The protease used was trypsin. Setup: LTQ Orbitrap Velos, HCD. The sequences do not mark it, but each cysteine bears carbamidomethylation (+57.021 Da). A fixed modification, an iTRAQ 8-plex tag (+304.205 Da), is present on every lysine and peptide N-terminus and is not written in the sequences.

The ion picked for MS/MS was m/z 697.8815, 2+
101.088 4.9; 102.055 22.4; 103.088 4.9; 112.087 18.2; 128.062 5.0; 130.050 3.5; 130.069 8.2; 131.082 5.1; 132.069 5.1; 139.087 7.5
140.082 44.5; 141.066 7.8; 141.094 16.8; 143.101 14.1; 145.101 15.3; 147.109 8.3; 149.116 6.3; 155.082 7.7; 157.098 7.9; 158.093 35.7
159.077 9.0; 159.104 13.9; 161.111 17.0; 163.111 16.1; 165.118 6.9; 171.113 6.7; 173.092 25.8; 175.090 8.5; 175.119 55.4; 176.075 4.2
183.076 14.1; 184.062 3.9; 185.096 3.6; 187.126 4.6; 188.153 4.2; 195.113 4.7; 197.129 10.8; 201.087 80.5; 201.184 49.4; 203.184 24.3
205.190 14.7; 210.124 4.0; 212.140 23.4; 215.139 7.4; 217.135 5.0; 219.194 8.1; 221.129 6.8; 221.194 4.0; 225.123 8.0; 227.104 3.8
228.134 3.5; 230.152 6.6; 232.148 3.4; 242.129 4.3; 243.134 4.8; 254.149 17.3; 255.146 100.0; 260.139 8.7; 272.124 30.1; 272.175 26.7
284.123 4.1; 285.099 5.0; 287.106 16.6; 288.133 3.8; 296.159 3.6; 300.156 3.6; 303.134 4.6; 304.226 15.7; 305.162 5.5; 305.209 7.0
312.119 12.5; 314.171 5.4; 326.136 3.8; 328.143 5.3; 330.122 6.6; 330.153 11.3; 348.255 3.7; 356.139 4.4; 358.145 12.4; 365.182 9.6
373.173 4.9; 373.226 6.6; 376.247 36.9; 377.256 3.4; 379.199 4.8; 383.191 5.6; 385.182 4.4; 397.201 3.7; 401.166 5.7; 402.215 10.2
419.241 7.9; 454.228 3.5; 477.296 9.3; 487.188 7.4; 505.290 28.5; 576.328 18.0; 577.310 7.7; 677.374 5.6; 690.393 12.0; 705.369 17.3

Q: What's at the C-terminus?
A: It is arginine (R).

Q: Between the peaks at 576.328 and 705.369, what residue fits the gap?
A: That is a gap of 129.041, so it matches glutamate (E) (residue mass 129.043).

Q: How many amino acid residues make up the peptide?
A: 10 residues in total.

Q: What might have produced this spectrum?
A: AEAELGTFPR (0.99)

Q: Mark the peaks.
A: 175.119 is y1; 272.175 is y2; 419.241 is y3; 577.310 is y5; 690.393 is y6; 376.247 is b1; 505.290 is b2; 576.328 is b3; 705.369 is b4; 158.093 is y1-NH3; 255.146 is y2-NH3; 402.215 is y3-NH3; 348.255 is a1; 477.296 is a2; 677.374 is a4; 296.159 is internal AEL-H2O; 300.156 is internal ELG; 314.171 is internal AEL; 102.055 is imm. E; 112.087 is imm. R-NH3; 305.209 is intact tag; 377.256 is b1+i